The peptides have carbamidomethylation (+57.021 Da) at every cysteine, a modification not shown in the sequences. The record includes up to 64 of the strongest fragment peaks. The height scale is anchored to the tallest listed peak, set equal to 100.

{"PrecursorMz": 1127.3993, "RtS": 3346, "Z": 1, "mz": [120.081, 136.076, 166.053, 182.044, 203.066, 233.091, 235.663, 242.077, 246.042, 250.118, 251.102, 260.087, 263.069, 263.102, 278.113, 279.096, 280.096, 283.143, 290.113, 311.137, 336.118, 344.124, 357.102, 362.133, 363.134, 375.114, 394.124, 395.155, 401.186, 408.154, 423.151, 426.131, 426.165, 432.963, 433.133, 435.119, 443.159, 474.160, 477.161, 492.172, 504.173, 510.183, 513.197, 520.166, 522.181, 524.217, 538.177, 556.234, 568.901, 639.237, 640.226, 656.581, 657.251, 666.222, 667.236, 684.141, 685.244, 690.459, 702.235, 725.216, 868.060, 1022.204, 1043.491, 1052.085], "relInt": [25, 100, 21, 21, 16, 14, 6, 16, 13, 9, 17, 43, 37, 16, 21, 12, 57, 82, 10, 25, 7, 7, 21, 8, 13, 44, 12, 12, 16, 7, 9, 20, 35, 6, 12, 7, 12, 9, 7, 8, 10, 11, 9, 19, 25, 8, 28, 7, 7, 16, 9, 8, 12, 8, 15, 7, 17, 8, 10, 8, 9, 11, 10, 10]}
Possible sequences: {"YFDSGDYNM(ox)": "99%"}
Theoretical neutral mass: 1126.3913 Da
Bond coverage: 6 of 8
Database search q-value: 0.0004
Peak labels:
* 136.076 = Imm-Y
* 283.143 = a(2)
* 280.096 = y(2)
* 375.114 = DSGD internal
* 260.087 = DSG internal
* 426.165 = b(3)
* 311.137 = b(2)
* 120.081 = Imm-F
* 166.053 = y(1)
* 685.244 = b(6)
* 242.077 = DSG-H2O internal
* 667.236 = b(6)-H2O
* 657.251 = a(6)
* 443.159 = y(3)
* 702.235 = y(6)
* 513.197 = b(4)
* 423.151 = SGDY internal
* 336.118 = GDY internal

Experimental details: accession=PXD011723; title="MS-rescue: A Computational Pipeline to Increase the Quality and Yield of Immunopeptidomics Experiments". In terms of species, the sample is from Homo sapiens. The peptides were not produced by a protease digestion step. Mass spectrometer used: Orbitrap Fusion Lumos.